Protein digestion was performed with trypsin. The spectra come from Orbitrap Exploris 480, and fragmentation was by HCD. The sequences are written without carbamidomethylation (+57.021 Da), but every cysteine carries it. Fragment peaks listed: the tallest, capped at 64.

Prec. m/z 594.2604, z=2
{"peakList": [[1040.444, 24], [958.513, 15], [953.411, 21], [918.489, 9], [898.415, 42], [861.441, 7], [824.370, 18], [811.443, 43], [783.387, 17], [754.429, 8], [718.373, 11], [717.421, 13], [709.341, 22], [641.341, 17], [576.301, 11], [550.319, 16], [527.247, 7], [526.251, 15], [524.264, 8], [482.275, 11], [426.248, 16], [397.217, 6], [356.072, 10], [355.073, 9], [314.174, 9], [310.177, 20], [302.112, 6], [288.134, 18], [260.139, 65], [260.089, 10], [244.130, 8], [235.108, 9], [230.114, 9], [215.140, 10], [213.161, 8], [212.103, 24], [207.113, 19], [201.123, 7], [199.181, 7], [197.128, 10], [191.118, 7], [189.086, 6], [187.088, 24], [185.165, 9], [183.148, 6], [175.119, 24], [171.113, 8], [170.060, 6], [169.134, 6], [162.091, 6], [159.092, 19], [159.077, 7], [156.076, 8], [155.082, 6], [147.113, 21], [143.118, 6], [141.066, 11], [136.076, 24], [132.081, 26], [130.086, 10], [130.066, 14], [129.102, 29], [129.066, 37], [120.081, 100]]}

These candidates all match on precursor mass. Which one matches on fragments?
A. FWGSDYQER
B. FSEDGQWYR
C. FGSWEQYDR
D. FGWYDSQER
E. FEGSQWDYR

Answer: B
Number of matched b and y ions: 2 for A, 7 for B, 2 for C, 2 for D and 2 for E.

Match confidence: 0.99
Peak labels: 120.081 = imm. F | 1040.444 = y(8) | 175.119 = y(1) | 136.076 = imm. Y | 709.341 = y(5) | 953.411 = y(7) | 159.092 = imm. W | 207.113 = a(2) | 824.370 = y(6) | 235.108 = b(2) | 524.264 = y(3)